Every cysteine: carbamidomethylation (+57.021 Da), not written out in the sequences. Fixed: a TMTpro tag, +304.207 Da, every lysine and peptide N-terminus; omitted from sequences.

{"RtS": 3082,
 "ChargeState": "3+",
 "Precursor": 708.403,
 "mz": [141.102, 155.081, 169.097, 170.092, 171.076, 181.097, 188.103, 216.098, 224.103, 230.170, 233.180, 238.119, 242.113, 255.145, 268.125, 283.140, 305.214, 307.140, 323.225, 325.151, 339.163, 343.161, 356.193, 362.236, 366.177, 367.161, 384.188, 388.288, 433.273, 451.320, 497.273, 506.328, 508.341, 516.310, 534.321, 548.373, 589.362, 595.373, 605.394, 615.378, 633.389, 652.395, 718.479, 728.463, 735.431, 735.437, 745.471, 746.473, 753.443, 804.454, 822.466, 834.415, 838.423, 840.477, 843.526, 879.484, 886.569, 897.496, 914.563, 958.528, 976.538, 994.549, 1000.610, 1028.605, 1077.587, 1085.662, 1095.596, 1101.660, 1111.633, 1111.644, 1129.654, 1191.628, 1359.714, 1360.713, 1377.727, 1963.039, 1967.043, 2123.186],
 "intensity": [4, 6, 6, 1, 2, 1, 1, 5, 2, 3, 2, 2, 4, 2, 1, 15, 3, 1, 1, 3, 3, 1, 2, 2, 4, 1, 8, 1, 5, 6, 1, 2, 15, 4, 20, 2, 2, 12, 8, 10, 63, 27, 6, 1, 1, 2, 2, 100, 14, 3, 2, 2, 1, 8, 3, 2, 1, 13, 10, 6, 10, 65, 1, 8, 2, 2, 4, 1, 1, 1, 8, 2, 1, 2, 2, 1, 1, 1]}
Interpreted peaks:
mz,ion
141.10,PA-CO internal
155.08,PG internal
169.10,PA internal
188.10,NT-CO internal
216.10,NT internal
224.10,PGS-H2O internal
242.11,PGS internal
283.14,PAN internal
305.21,intact tag
343.16,TPGS internal
362.24,b1
384.19,PANT internal
433.27,b2
451.32,y1
506.33,a3
508.34,y2
516.31,b3-H2O
534.32,b3
595.37,y3
605.39,a4
615.38,b4-H2O
633.39,b4
652.40,y4
718.48,a5
728.46,b5-H2O
735.43,y5-H2O
746.47,b5
753.44,y5
822.47,y6-H2O
840.48,y6
843.53,b6
879.48,y7-H2O
886.57,a7
897.50,y7
914.56,b7
976.54,y8-H2O
994.55,y8
1000.61,a8
1028.61,b8
1077.59,y9-H2O
1095.60,y9
1101.66,a9
1111.64,b9-H2O
1129.65,b9
1191.63,y10-H2O
1359.71,y12-H2O
1360.71,y12-NH3
1377.73,y12
2123.19,precursor
First choice: GATVLPANTPGSTGSGK [confident, 99%]
Elemental formula: C79[13C]14H157N21[15N]4O30 | Calculated monoisotopic mass: 2122.1879 Da | Matched intensity: 89% | Bond coverage: 16 of 16 | Species: Rattus norvegicus | Neutral mass: 2122.187 Da | Order taken from the database: none

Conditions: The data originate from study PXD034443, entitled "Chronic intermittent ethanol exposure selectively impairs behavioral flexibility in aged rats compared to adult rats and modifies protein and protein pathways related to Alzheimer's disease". The material is from Rattus norvegicus. The sample: material: hippocampus; time: aged (70 weeks old at start); tmt mix: ethanol gavage and water gavage rats; fraction: 8. Digestion was done with trypsin. Acquisition was done on Q Exactive HF.